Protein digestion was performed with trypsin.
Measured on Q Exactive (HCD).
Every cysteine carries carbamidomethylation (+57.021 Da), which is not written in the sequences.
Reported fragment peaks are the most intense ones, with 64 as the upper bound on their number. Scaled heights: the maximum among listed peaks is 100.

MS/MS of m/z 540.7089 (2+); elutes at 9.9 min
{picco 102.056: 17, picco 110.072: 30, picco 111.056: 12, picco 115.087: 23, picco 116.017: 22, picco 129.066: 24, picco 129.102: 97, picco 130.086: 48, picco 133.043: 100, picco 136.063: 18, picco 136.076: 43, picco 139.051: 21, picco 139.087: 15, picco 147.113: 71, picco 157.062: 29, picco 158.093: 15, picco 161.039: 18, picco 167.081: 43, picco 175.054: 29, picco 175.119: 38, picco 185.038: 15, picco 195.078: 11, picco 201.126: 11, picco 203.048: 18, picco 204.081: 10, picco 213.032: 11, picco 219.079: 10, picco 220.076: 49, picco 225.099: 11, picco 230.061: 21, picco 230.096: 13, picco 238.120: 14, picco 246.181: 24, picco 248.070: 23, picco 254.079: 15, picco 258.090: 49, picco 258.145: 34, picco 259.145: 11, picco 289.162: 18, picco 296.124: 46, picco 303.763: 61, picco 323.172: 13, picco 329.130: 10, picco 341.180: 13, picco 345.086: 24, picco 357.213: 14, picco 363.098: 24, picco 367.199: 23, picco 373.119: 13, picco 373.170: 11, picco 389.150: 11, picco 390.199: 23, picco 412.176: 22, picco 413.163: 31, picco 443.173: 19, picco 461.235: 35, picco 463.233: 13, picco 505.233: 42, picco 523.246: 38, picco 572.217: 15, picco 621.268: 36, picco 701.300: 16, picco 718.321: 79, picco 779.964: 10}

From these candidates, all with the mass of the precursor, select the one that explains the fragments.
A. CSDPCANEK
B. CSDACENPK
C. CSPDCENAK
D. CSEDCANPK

A. Matched b and y ions: 7 for A, 4 for B, 4 for C and 2 for D.

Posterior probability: 0.99
Fragment annotation:
mz,ion
147.113,y1
390.199,y3
461.235,y4
621.268,y5
718.321,y6
248.070,b2
363.098,b3
129.102,y1-18
130.086,y1-17
258.145,y2-18
373.170,y3-17
701.300,y6-17
230.061,b2-18
345.086,b3-18
133.043,a1
220.076,a2
329.130,int. PCA
373.119,int. DPC
443.173,int. PCAN
572.217,int. PCANE
102.056,imm. E